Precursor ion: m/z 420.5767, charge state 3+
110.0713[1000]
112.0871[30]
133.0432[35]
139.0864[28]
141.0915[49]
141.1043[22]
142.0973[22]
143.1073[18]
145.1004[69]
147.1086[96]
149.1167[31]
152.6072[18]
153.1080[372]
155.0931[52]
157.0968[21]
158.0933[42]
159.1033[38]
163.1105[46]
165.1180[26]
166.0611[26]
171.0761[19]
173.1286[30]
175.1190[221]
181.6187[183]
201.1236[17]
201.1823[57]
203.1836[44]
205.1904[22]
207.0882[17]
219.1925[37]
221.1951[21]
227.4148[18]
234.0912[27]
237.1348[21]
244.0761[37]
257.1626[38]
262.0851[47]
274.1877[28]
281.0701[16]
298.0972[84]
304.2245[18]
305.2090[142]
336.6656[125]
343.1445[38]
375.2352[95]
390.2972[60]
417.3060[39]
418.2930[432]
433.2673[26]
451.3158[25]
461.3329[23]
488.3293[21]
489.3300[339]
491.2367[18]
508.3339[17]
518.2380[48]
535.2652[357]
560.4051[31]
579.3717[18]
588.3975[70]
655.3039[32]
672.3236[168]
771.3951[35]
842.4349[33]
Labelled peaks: y1 +R 175.1190, y2 +V 274.1877, y3 +T 375.2352, y4 +C(+57.02) 535.2652, y5 +H 672.3236, y5++ 336.6656, y6 +V 771.3951, y7 +A 842.4349, b1 +(+304.21)-I 418.2930, b2 +A 489.3300, b3 +V 588.3975, y1-NH3 158.0933, y2-NH3 257.1626, y4-NH3 518.2380, y5-NH3 655.3039, a1 390.2972, a2 461.3329, a3 560.4051, int. TV-CO 173.1286, int. TV 201.1236, int. C(+57.02)T-CO 234.0912, int. VH 237.1348, int. C(+57.02)T-H2O 244.0761, int. C(+57.02)T 262.0851, int. HC(+57.02) 298.0972, immonium H 110.0713, immonium R-NH3 112.0871, immonium C(cam) 133.0432
Proposed peptide: (+304.21)-IAVHC(+57.02)TVR
Conf.: 0.99
Formula: C47[13C]7H94N17[15N]O14S
Theoretical neutral mass: 1258.7123 Da
Error: -3.2 ppm
Cleavages seen: 7 of 7
Order not shown by the fragments: none

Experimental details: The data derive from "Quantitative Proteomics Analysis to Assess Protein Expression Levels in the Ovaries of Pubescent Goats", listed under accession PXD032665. Species of origin: Capra hircus. Conditions of this sample: strain: Anhui white goat; material: ovary; itraq mix: prepubertal and pubertal ovaries. Proteins were subjected to digestion with trypsin. Mass spectrometer: Q Exactive HF.